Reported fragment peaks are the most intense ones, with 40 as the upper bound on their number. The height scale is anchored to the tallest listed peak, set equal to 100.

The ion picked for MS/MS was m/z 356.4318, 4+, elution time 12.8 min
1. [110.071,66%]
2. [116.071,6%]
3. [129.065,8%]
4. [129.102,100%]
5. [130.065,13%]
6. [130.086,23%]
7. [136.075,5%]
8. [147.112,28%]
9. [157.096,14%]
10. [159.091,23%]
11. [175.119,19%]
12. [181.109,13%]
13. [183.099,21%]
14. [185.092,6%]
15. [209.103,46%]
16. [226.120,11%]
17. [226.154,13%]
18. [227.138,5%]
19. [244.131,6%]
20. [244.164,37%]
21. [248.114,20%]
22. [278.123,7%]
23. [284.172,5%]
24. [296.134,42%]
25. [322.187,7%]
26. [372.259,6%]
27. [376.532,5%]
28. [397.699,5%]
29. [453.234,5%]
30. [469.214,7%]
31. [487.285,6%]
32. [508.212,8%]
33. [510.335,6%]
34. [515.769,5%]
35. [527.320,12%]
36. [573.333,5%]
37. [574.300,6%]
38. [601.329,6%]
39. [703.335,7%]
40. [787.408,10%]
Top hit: HASPDKWNDKPK [very high]
Mods: none
Precursor mass error: -5.0 ppm
Intensity explained: 74%
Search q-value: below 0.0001
Species: Homo sapiens
Measured neutral mass: 1421.698 Da
Order taken from the database: H1-A2
Assignments:
1. [110.071,66%] "Imm-H"
2. [116.071,6%] "none"
3. [129.065,8%] "none"
4. [129.102,100%] "y1-H2O"
5. [130.065,13%] "none"
6. [130.086,23%] "y1-NH3"
7. [136.075,5%] "none"
8. [147.112,28%] "y1"
9. [157.096,14%] "int(SP-CO)"
10. [159.091,23%] "Imm-W"
11. [175.119,19%] "none"
12. [181.109,13%] "a2"
13. [183.099,21%] "none"
14. [185.092,6%] "int(SP)"
15. [209.103,46%] "b2"
16. [226.120,11%] "none"
17. [226.154,13%] "y2-H2O"
18. [227.138,5%] "y2-NH3"
19. [244.131,6%] "int(DK)"
20. [244.164,37%] "y2"
21. [248.114,20%] "none"
22. [278.123,7%] "b3-H2O"
23. [284.172,5%] "none"
24. [296.134,42%] "b3"
25. [322.187,7%] "none"
26. [372.259,6%] "y3"
27. [376.532,5%] "y9+++"
28. [397.699,5%] "none"
29. [453.234,5%] "none"
30. [469.214,7%] "none"
31. [487.285,6%] "y4"
32. [508.212,8%] "b5"
33. [510.335,6%] "none"
34. [515.769,5%] "y8++"
35. [527.320,12%] "none"
36. [573.333,5%] "none"
37. [574.300,6%] "none"
38. [601.329,6%] "y5"
39. [703.335,7%] "none"
40. [787.408,10%] "y6"

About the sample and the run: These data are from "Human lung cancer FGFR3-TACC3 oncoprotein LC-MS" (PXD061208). The sample derives from Homo sapiens. Conditions of this sample: strain: A549; material: cell lysate immunoprecipitate; genotype: FGFR3 overexpression; extract: anti-FLAG immunoprecipitation. Proteins were cut into peptides with trypsin. Note that the data were acquired on Orbitrap Exploris 480 with HCD fragmentation.